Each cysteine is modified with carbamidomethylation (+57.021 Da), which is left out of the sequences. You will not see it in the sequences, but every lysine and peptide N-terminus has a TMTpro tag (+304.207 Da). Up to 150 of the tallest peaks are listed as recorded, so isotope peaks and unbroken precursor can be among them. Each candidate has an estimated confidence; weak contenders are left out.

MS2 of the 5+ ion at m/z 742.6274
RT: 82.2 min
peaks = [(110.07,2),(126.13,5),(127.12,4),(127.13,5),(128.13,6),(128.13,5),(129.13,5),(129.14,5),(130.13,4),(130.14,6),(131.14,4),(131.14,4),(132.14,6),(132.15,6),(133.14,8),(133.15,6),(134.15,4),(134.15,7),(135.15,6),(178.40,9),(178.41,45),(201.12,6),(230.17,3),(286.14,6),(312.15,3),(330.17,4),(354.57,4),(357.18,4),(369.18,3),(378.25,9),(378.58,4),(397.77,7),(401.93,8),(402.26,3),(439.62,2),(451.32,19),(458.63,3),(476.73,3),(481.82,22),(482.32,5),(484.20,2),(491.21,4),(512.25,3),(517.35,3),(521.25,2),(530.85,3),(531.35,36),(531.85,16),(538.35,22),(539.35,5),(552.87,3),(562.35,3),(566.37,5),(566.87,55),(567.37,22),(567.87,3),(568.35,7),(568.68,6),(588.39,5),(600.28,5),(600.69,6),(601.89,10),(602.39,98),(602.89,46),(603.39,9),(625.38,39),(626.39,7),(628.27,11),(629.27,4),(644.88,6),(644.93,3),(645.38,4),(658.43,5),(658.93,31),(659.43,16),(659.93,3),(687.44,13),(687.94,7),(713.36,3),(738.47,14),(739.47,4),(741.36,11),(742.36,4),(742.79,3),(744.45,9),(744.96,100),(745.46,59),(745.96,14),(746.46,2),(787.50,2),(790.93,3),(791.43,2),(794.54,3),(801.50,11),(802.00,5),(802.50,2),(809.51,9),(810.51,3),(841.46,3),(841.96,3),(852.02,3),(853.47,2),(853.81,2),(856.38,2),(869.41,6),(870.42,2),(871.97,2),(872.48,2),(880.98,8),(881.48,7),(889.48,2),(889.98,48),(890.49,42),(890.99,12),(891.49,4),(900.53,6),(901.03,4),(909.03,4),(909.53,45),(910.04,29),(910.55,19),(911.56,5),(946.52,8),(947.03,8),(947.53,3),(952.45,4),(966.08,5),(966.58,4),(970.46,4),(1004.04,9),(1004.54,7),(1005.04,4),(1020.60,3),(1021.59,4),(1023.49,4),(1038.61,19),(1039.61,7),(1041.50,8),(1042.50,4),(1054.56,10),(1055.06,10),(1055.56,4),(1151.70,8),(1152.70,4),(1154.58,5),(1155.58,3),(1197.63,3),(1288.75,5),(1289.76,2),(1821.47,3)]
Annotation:
mz,ion
451.32,y1 +K
538.35,y2 +S
625.38,y3 +S
738.47,y4 +L
809.51,y5 +A
1038.61,y7 +QT
1151.70,y8 +I
1288.75,y9 +H
644.88,y9^2
790.93,y11^2 +YE
841.46,y12^2 +T
889.98,y13^2 +P
946.52,y14^2 +L
1004.04,y15^2 +D
1054.56,y16^2 +T
794.54,b2 +GK
397.77,b2^2
481.82,b4^2 +PA
531.35,b5^2 +V
566.87,b6^2 +A
602.39,b7^2 +A
658.93,b8^2 +L
687.44,b9^2 +G
744.96,b10^2 +D
801.50,b11^2 +L
852.02,b12^2 +T
909.53,b13^2 +D
966.08,b14^2 +L
853.47,b19^3
1020.60,y7-18
1021.59,y7-17
880.98,y13-18^2
900.53,b13-18^2
201.12,int. LS
286.14,int. LGD
312.15,int. DLT-18
330.17,int. DLT
357.18,int. ALGD
491.21,int. PTYE
628.27,int. PTYEH
741.36,int. PTYEHI
110.07,imm(H)
126.13,reporter ion
127.12,reporter ion
127.13,reporter ion
128.13,reporter ion
128.13,reporter ion
129.13,reporter ion
129.14,reporter ion
130.13,reporter ion
130.14,reporter ion
131.14,reporter ion
131.14,reporter ion
132.14,reporter ion
132.15,reporter ion
133.14,reporter ion
133.15,reporter ion
134.15,reporter ion
134.15,reporter ion
135.15,reporter ion
482.32,b4^2 M+1
531.85,b5^2 M+1
539.35,y2 M+1
567.37,b6^2 M+1
567.87,b6^2 M+2
602.89,b7^2 M+1
603.39,b7^2 M+2
626.39,y3 M+1
629.27,int. PTYEH M+1
645.38,y9^2 M+1
659.43,b8^2 M+1
659.93,b8^2 M+2
687.94,b9^2 M+1
739.47,y4 M+1
742.36,int. PTYEHI M+1
745.46,b10^2 M+1
745.96,b10^2 M+2
746.46,b10^2 M+3
791.43,y11^2 M+1
802.00,b11^2 M+1
802.50,b11^2 M+2
810.51,y5 M+1
841.96,y12^2 M+1
853.81,b19^3 M+1
881.48,y13-18^2 M+1
890.49,y13^2 M+1
890.99,y13^2 M+2
891.49,y13^2 M+3
901.03,b13-18^2 M+1
910.04,b13^2 M+1
947.03,y14^2 M+1
947.53,y14^2 M+2
966.58,b14^2 M+1
1004.54,y15^2 M+1
1005.04,y15^2 M+2
1039.61,y7 M+1
1055.06,y16^2 M+1
1055.56,y16^2 M+2
1152.70,y8 M+1
1289.76,y9 M+1
Best match: GKPAVAALGDLTDLPTYEHIQTALSSK
P(correct): 99%
Modifications: only the fixed ones
Matched intensity: 82%
Bonds covered: 22 of 26
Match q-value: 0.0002
Source protein: Mitochondrial-processing peptidase subunit alpha (PMPCA, Q10713)
Location: 487-513
Taxon: Homo sapiens
Precursor neutral mass: 3708.101 Da
Order not shown by the fragments: G1-K2, P3-A4, Y17-E18, Q21-T22

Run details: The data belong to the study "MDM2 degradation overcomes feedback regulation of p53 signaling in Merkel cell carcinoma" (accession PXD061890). The sample was taken from Homo sapiens. Protease: trypsin. Setup: Orbitrap Fusion Lumos, HCD.